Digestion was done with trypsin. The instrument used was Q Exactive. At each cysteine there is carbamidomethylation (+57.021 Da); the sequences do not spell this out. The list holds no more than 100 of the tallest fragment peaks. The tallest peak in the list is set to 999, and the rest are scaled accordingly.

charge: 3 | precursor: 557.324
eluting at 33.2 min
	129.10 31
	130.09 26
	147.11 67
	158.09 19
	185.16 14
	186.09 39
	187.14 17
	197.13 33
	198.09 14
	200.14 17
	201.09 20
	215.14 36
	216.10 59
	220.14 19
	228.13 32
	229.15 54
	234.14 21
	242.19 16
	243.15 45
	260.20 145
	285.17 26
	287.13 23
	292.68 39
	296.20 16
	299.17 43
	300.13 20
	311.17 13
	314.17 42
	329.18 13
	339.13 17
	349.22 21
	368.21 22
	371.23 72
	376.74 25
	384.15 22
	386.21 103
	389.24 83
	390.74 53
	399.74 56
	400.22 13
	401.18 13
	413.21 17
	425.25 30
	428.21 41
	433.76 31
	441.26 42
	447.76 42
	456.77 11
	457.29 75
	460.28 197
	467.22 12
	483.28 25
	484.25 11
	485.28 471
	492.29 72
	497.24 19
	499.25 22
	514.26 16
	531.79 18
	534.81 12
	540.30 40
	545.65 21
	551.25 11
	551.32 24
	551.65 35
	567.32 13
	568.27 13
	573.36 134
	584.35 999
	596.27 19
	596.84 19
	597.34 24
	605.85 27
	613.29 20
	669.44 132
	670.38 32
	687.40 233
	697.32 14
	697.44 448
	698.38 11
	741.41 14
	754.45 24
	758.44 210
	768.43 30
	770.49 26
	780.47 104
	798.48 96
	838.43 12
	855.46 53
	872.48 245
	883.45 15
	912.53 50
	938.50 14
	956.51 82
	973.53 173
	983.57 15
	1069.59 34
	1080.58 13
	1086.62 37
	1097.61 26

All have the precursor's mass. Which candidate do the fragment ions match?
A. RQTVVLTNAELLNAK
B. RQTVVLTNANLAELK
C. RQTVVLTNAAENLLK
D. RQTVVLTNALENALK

Answer: B
Matched b and y ion counts: 20 for A, 26 for B, 22 for C and 22 for D.

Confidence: confident
Fragment matches: y1-H2O (129.10), y1-NH3 (130.09), y1 (147.11), NA-CO internal (158.09), NA internal (186.09), LT-CO internal (187.14), LT-H2O internal (197.13), TN-H2O internal (198.09), NL-CO internal (200.14), AE internal (201.09), LT internal (215.14), TN internal (216.10), NL internal (228.13), b4-H2O²⁺ (234.14), y2-H2O (242.19), b4²⁺ (243.15), y2 (260.20), b2 (285.17), TNA internal (287.13), b5²⁺ (292.68), ANL internal (299.17), NAN internal (300.13), QTV-H2O internal (311.17), LAE internal (314.17), QTV internal (329.18), b6²⁺ (349.22), b3-H2O (368.21), y3-H2O (371.23), b3 (386.21), y3 (389.24), b7-H2O²⁺ (390.74), b7²⁺ (399.74), LTNA internal (400.22), TNAN internal (401.18), NANL internal (413.21), NLAE internal (428.21), b8-H2O²⁺ (447.76), b8²⁺ (456.77), a4 (457.29), y4 (460.28), b9-H2O²⁺ (483.28), b4 (485.28), b9²⁺ (492.29), y10-H2O²⁺ (534.81), b10-H2O²⁺ (540.30), parent-H2O³⁺ (551.32), parent-NH3³⁺ (551.65), b5-NH3 (567.32), y5 (573.36), b5 (584.35), b11-H2O²⁺ (596.84), b11-NH3²⁺ (597.34), b11²⁺ (605.85), a6 (669.44), y6-NH3 (670.38), y6 (687.40), b6 (697.44), y7-NH3 (741.41), y7 (758.44), a7 (770.49), b7-H2O (780.47), b7 (798.48), y8-NH3 (855.46), y8 (872.48), b8 (912.53), y9-NH3 (956.51), y9 (973.53), b9 (983.57), y10-NH3 (1069.59), b10-NH3 (1080.58), y10 (1086.62), b10 (1097.61)